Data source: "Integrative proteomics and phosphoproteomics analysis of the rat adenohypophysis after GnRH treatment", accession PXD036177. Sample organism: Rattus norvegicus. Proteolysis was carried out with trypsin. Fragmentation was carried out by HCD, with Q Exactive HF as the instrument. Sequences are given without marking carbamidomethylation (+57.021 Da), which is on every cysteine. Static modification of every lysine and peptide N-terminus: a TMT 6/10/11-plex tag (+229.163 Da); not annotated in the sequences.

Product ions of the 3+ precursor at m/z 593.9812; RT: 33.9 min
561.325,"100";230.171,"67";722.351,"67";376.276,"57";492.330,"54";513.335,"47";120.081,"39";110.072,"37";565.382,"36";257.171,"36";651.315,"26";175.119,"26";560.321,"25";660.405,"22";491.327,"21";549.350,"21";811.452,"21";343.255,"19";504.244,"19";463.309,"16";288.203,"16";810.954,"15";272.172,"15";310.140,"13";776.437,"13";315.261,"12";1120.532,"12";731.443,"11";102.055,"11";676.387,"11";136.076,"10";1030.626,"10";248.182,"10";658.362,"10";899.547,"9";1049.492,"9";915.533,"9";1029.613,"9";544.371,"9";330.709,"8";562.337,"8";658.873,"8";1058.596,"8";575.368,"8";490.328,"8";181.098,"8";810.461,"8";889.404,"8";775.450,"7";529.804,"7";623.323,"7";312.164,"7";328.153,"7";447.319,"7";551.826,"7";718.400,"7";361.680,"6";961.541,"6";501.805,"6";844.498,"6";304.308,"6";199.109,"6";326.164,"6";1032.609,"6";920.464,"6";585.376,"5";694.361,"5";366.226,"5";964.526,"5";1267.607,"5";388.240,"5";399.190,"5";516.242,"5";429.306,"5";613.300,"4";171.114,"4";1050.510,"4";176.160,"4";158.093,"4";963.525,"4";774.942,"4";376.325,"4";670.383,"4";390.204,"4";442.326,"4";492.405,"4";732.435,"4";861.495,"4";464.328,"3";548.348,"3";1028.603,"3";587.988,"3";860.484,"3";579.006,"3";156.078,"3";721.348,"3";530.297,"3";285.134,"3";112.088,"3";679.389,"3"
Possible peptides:
  CNFAPTEAFHK (99%)
Bonds covered: 10 of 10; Stretches of unproven order: none
Interpreted peaks: 376.28 is y1, 513.34 is y2, 257.17 is y2++, 660.41 is y3, 330.71 is y3++, 731.44 is y4, 366.23 is y4++, 860.48 is y5, 961.54 is y6, 1058.60 is y7, 529.80 is y7++, 390.20 is b1, 504.24 is b2, 651.32 is b3, 722.35 is b4, 920.46 is b6, 1049.49 is b7, 1120.53 is b8, 1267.61 is b9, 623.32 is a3, 694.36 is a4, 587.99 is parent-H2O+++, 310.14 is internal PTE-H2O, 328.15 is internal PTE, 399.19 is internal APTE, 102.06 is immonium E, 110.07 is immonium H, 120.08 is immonium F, 230.17 is intact tag, 861.50 is y5 iso1